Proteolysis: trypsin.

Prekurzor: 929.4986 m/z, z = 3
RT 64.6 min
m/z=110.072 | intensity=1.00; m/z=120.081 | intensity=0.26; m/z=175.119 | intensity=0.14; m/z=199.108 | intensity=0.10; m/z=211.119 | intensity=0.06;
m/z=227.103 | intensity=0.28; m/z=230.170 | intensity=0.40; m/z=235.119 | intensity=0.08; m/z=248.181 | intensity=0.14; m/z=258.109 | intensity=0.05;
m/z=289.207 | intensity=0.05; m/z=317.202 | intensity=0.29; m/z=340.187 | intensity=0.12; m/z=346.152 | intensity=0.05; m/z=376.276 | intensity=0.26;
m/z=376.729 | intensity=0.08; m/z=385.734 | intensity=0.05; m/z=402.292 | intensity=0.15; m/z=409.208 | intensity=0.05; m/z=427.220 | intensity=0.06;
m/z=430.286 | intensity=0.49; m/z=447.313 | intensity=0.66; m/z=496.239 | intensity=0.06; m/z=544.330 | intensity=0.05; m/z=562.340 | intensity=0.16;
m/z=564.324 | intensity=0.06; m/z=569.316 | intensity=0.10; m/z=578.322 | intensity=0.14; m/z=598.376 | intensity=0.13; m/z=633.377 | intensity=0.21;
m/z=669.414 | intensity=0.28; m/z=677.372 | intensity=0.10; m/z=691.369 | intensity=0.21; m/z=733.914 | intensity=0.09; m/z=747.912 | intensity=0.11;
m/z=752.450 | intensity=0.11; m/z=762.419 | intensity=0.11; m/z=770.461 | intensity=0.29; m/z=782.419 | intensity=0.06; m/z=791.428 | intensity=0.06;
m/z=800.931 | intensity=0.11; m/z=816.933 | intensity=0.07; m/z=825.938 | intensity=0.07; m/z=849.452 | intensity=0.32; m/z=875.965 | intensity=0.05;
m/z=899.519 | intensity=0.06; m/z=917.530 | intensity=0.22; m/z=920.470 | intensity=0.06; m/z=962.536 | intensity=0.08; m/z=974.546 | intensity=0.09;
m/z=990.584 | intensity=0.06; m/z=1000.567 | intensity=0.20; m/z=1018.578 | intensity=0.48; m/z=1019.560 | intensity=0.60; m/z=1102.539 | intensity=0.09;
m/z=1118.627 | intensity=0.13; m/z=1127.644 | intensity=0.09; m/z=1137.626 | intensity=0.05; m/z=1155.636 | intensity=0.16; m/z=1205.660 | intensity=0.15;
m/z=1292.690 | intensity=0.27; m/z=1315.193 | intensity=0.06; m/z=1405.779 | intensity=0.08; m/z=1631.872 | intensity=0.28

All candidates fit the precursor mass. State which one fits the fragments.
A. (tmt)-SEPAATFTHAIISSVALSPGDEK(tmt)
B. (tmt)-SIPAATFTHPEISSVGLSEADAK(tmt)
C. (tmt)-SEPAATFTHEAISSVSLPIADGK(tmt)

Candidate B. The b and y ion matches total 4 for A, 25 for B and 2 for C.

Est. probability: 0.99
What each peak is: y1 at 376.276; y2 at 447.313; y3 at 562.340; y4 at 633.377; y5 at 762.419; y6 at 849.452; y7 at 962.536; y8 at 1019.560; y9 at 1118.627; y10 at 1205.660; y11 at 1292.690; y12 at 1405.779; y14 at 1631.872; b1 at 317.202; b2 at 430.286; b4 at 598.376; b5 at 669.414; b6 at 770.461; b7 at 917.530; b8 at 1018.578; b9 at 1155.636; b9 2+ at 578.322; b11 2+ at 691.369; b12 2+ at 747.912; b13 2+ at 791.428; y3-H2O at 544.330; y15-H2O 2+ at 875.965; b6-H2O at 752.450; b7-H2O at 899.519; b8-H2O at 1000.567; b9-H2O at 1137.626; b9-H2O 2+ at 569.316; b13-H2O 2+ at 782.419; b14-H2O 2+ at 825.938; a1 at 289.207; a2 at 402.292; a8 at 990.584; a9 at 1127.644; PE-CO internal at 199.108; PE internal at 227.103; HP internal at 235.119; ADA internal at 258.109; PEI internal at 340.187; PEIS internal at 427.220; H immonium at 110.072; F immonium at 120.081; whole tag at 230.170